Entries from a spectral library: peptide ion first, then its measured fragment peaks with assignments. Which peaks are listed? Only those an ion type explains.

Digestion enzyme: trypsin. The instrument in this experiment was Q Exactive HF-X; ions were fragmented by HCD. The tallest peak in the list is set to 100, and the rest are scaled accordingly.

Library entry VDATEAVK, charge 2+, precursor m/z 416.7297
```text
733.3817:100.00 "y7"
618.3538:70.02 "y6"
215.1056:44.34 "b2"
187.1102:39.82 "a2"
129.1041:35.11 "y1-H2O"
147.1147:29.91 "y1"
270.1118:22.81 "internal-DAT-H2O"
130.0881:20.80 "y1-NH3"
547.3168:19.14 "y5"
317.2224:18.66 "y3"
373.1759:17.20 "internal-ATEA"
302.1387:16.02 "internal-ATE"
246.1845:13.89 "y2"
715.3708:11.90 "y7-H2O"
446.2672:10.47 "y4"
288.1215:6.56 "internal-DAT"
```
ID confidence: confident

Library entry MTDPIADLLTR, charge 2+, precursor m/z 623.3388
```text
898.5466:100.00 "y8"
688.4075:64.60 "y6"
449.7770:54.30 "y8^2"
104.0545:45.65 "Imm-M"
1013.5758:41.55 "y9"
205.1031:27.51 "a2"
233.0984:23.08 "b2"
617.3701:22.75 "y5"
183.1517:22.72 "internal-PI-CO"
801.4946:19.63 "y7"
502.3420:19.51 "y4"
330.1156:18.92 "b3-H2O"
1114.6224:15.86 "y10"
348.1265:13.51 "b3"
215.0876:13.31 "b2-H2O"
211.1468:10.48 "internal-PI"
213.0897:7.57 "internal-DP"
389.2577:6.94 "y3"
175.1215:6.82 "y1"
201.1264:6.71 "internal-DL-CO"
397.2124:6.28 "internal-DPIA"
507.2899:6.13 "y9^2"
185.0945:6.12 "internal-DP-CO"
276.1701:5.47 "y2"
326.1751:5.11 "internal-DPI"
445.1814:4.97 "b4"
282.1845:3.46 "internal-PIA"
217.0848:3.01 "internal-TD"
229.1215:2.15 "internal-DL"
558.2686:1.93 "b5"
185.1312:1.88 "internal-IA"
259.1406:1.77 "y2-NH3"
215.1414:1.63 "internal-LT"
```
ID confidence: confident

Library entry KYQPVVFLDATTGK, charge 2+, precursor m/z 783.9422
```text
1147.6482:100.00 "y11"
129.1039:64.07 "y1-H2O"
420.2294:53.59 "b3"
402.2190:31.58 "b3-H2O"
852.4558:29.14 "y8"
629.3508:24.11 "y12-H2O^2"
477.2733:20.62 "y5"
120.0825:19.25 "Imm-F"
147.1147:19.03 "y1"
136.0773:17.53 "Imm-Y"
204.1368:16.49 "y2"
219.1518:15.71 "internal-VF-CO"
305.1852:15.67 "y3"
951.5261:15.19 "y9"
292.1704:15.01 "b2"
292.1334:15.00 "internal-YQ"
705.3870:13.88 "y7"
403.2041:13.46 "b3-NH3"
775.4257:12.50 "p-NH3^2"
715.4202:12.14 "b6"
1438.7805:11.82 "y13"
592.3015:11.54 "y6"
247.1473:10.79 "internal-VF"
1275.7006:10.53 "y12"
130.0881:8.52 "y1-NH3"
1258.6841:8.43 "y12-NH3"
101.1090:8.33 "a1"
1090.5974:8.33 "b9"
406.2351:8.05 "y4"
774.9321:7.42 "p-H2O^2"
197.1306:6.91 "internal-PV"
671.3826:6.27 "internal-PVVFLD"
574.3262:6.27 "y11^2"
616.3541:6.10 "b5"
1050.6039:6.09 "y10"
274.1584:5.70 "b2-H2O"
1129.6344:4.99 "y11-H2O"
186.1268:4.85 "y2-H2O"
```
ID confidence: confident

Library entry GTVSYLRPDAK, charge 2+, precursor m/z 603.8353
```text
949.5220:100.00 "y8"
218.1528:89.17 "y2"
129.1040:67.07 "y1-H2O"
989.5178:61.09 "b9"
147.1148:48.65 "y1"
240.1372:44.19 "b3-H2O"
862.4882:38.49 "y7"
699.4241:35.74 "y6"
524.7994:33.69 "y9^2"
159.0786:23.43 "b2"
130.0883:22.64 "y1-NH3"
1048.5875:20.22 "y9"
475.2670:19.91 "y8^2"
430.2353:18.71 "y4"
136.0777:15.09 "Imm-Y"
131.0833:14.87 "a2"
777.4329:14.71 "b7"
594.8300:14.44 "p-H2O^2"
200.1420:11.39 "y2-H2O"
187.1104:11.32 "internal-VS"
201.1259:9.38 "y2-NH3"
327.1711:8.81 "b4-H2O"
345.1813:8.67 "b4"
141.0680:8.62 "b2-H2O"
1060.5569:8.58 "b10"
931.5195:8.53 "y8-H2O"
258.1485:8.52 "b3"
```
ID confidence: confident